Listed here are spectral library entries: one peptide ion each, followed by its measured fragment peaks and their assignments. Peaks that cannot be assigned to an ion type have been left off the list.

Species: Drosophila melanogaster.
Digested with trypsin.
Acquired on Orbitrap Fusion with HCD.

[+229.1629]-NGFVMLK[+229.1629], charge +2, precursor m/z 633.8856
mz: 120.081, int: 56 (imm(F)) / mz: 230.171, int: 79 (whole tag)
mz: 316.219, int: 5 (a1) / mz: 344.214, int: 13 (b1)
mz: 376.276, int: 100 (y1) / mz: 401.235, int: 10 (b2)
mz: 489.361, int: 40 (y2) / mz: 520.309, int: 12 (a3)
mz: 548.304, int: 24 (b3) / mz: 619.378, int: 6 (a4)
mz: 620.402, int: 19 (y3) / mz: 625.374, int: 10 (p-NH3++)
mz: 647.373, int: 22 (b4) / mz: 702.437, int: 3 (y4-NH3)
mz: 719.471, int: 10 (y4) / mz: 778.415, int: 20 (b5)
mz: 866.540, int: 3 (y5) / mz: 891.498, int: 9 (b6)
mz: 923.561, int: 9 (y6)
Certainty: 99%